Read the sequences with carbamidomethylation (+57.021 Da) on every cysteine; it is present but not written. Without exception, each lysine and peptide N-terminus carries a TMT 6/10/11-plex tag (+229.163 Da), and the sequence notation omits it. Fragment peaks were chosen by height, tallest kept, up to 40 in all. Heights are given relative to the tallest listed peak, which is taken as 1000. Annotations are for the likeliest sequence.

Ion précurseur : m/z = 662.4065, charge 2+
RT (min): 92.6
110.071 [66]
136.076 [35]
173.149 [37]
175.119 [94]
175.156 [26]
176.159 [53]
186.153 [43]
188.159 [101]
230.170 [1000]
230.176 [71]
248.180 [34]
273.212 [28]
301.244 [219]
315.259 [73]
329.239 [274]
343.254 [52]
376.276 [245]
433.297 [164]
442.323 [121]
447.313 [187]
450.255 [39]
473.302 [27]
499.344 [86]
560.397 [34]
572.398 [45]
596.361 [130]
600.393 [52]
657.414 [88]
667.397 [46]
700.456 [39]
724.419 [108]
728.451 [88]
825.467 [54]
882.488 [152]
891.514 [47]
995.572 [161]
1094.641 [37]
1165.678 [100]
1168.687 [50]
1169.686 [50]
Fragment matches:
376.276 → y1 +K
433.297 → y2 +G
596.361 → y3 +Y
667.397 → y4 +A
724.419 → y5 +G
825.467 → y6 +T
882.488 → y7 +G
995.572 → y8 +L
329.239 → b1 +V
442.323 → b2 +L
499.344 → b3 +G
600.393 → b4 +T
657.414 → b5 +G
728.451 → b6 +A
891.514 → b7 +Y
301.244 → a1
572.398 → a4
700.456 → a6
136.076 → immonium Y
230.170 → tag ion
Top hit: VLGTGAYGK
Confidence in the match: 0.99
Lower-ranked matches: none
Mods: only the fixed ones | Chemical formula: C55[13C]8H104N12[15N]2O16 | Theoretical neutral mass: 1322.7964 Da | Precursor error: +1.6 ppm | Share of listed intensity explained: 72% | Cleavages seen: 8 of 8 | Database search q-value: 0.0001 | Neutral mass: 1322.798 Da | Order not shown by the fragments: none

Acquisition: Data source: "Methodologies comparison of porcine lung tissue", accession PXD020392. Sample species: Sus scrofa domesticus. Experimental condition: material: lung tissue; tmt mix: control and hydrogen sulfide inhalation lung samples; fraction: fraction 4. Digestion was done with trypsin. These are HCD spectra acquired on Orbitrap Fusion Lumos.